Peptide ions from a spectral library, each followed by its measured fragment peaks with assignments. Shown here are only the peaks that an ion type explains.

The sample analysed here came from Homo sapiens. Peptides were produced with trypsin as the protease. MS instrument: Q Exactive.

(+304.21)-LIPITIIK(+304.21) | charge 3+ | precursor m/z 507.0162
183.149	19	int. IP-CO
187.144	18	int. IT-CO
211.144	9	int. IP
215.139	7	int. IT
282.703	2	y2²⁺
294.181	25	int. PIT-H2O
305.209	14	whole tag
312.191	9	int. PIT
390.299	9	a1
418.294	88	b1
451.315	52	y1
503.384	11	a2
531.378	100	b2
564.399	33	y2
628.432	2	b3
677.483	5	y3
713.519	2	a4
741.515	8	b4
778.532	7	y4
824.551	12	b5-H2O
842.563	5	b5
Match probability: 99%

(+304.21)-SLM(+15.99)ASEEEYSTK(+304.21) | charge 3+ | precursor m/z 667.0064
102.055	30	immonium E
136.076	100	immonium Y
171.077	7	int. ST-H2O
189.087	6	int. ST
199.071	14	int. SE-H2O
217.082	9	int. SE
231.098	6	int. EE-CO
241.082	26	int. EE-H2O
259.092	24	int. EE
305.208	20	whole tag
346.124	6	int. SEE
392.241	26	b1
451.315	63	y1
477.331	8	a2
487.315	13	b2-H2O
505.325	44	b2
552.362	35	y2
588.362	14	b3-CH4SO
639.394	45	y3
652.360	38	b3
659.401	9	b4-CH4SO
695.403	6	a4
723.398	24	b4
792.418	11	b5-H2O
802.458	16	y4
810.429	12	b5
875.477	7	b6-CH4SO
939.471	15	b6
1004.517	7	b7-CH4SO
1068.516	10	b7
1133.559	7	b8-CH4SO
1197.558	10	b8
Match probability: 99%

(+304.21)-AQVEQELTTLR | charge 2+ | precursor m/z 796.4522
102.055	10	immonium E
175.119	65	y1
376.247	84	b1
476.311	11	a2
490.299	13	y4
504.305	42	b2
603.379	46	b3
732.420	26	b4
860.481	31	b5
989.526	37	b6
1088.601	25	y9
1199.637	19	y10-NH3
1216.659	31	y10
1287.692	100	b9-NH3
Match probability: 99%

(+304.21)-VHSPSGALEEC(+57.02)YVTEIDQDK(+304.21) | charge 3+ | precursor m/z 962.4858
110.072	37	immonium H
133.043	25	immonium C(cam)
136.076	50	immonium Y
231.097	19	int. TE
243.134	12	int. LE
259.093	14	int. EE
290.080	11	int. EC(+57.02)
305.209	32	whole tag
404.277	74	b1
426.235	18	b6-H2O²⁺
435.241	26	b6²⁺
451.315	77	y1
461.756	10	y5²⁺
470.760	100	b7²⁺
527.302	37	b8²⁺
541.336	48	b2
566.342	25	y2
582.818	10	b9-H2O²⁺
591.823	68	b9²⁺
610.361	17	b3-H2O
628.369	52	b3
656.344	51	b10²⁺
677.374	22	y3-NH3
694.400	26	y3
736.359	33	b11²⁺
809.427	43	y4
922.511	28	y5
940.512	42	b7
1053.594	29	b8
1152.606	25	y7
1182.641	15	b9
Match probability: 99%